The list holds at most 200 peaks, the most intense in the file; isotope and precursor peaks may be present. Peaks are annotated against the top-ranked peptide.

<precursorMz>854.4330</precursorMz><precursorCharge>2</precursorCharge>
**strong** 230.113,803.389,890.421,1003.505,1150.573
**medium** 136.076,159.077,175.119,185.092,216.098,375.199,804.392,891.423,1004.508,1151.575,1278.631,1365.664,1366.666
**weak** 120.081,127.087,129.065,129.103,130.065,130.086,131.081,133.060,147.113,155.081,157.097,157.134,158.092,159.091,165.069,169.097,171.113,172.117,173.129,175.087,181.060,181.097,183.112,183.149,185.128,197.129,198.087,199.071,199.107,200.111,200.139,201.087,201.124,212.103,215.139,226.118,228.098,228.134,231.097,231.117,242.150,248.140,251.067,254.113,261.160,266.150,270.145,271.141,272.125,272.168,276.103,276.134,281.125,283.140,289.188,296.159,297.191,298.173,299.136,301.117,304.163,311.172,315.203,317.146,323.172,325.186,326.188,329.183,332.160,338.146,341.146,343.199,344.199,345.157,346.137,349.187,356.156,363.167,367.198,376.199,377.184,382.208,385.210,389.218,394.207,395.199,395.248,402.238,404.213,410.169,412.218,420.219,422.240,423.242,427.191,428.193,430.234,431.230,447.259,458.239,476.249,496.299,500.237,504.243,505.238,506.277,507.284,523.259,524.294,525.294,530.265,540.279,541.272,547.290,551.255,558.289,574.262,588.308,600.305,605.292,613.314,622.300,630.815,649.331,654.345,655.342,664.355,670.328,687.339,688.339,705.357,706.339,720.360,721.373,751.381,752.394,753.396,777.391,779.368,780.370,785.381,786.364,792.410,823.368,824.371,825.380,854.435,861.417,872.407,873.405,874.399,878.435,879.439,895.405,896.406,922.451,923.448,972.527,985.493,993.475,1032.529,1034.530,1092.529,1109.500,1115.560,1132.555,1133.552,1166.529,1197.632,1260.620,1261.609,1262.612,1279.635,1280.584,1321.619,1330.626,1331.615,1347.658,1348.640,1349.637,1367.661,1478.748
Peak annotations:
230.113 b3
890.421 y8
1003.505 y9
803.389 y7
1150.573 y10
1365.664 y12
159.077 b2
175.119 y1
1004.508 y9 iso1
1366.666 y12 iso1
891.423 y8 iso1
1151.575 y10 iso1
1278.631 y11
804.392 y7 iso1
216.098 internal-SQ
185.092 internal-SP
375.199 y3
120.081 imm. F
171.113 internal-PT-CO
315.203 a4
1279.635 y11 iso1
1261.609 y11-NH3
201.124 internal-LS
343.199 b4
363.167 internal-SQF
199.107 internal-PT
1260.620 y11-H2O
212.103 b3-H2O
325.186 b4-H2O
540.279 b6-H2O
854.435 prec(2+)
1348.640 y12-NH3
1262.612 y11-NH3 iso1
786.364 y7-NH3
231.117 b3 iso1
242.150 internal-GAL
412.218 b5-H2O
504.243 y4
329.183 internal-LSQ
311.172 internal-LSQ-H2O
430.234 b5
705.357 b7
706.339 y6
157.134 internal-AL-CO
276.134 internal-QF
185.128 internal-AL
158.092 y1-NH3
1478.748 y13
605.292 y5
1347.658 y12-H2O
476.249 internal-LSQF
198.087 internal-SQ-H2O
183.112 internal-LS-H2O
630.815 y11-H2O(2+)
785.381 y7-H2O
231.097 internal-TE
131.081 a2
558.289 b6
304.163 y2
345.157 internal-SQF-H2O
261.160 internal-FL
376.199 y3 iso1
985.493 b10-NH3
872.407 y8-H2O
1133.552 y10-NH3
181.097 internal-PT-H2O
200.111 internal-PT iso1
1132.555 y10-H2O
129.065 internal-GA
173.129 internal-LS-CO
344.199 b4 iso1
201.087 internal-EA
1349.637 y12-NH3 iso1
248.140 internal-QF-CO
157.097 internal-SP-CO
1367.661 y12 iso2
389.218 internal-QFL
500.237 internal-PTTEA
ID: TGALSQFLSPTTEAER
How sure: 99%
Alternative assignments: none found
Mods: none
Monoisotopic mass: 1706.8475 Da
Bonds covered: 14 of 15
Species: Salpingoeca rosetta
Residues the ladder does not order: T1-G2

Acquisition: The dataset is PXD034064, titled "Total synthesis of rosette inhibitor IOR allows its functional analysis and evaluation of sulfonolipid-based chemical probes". Proteolytic enzyme: trypsin.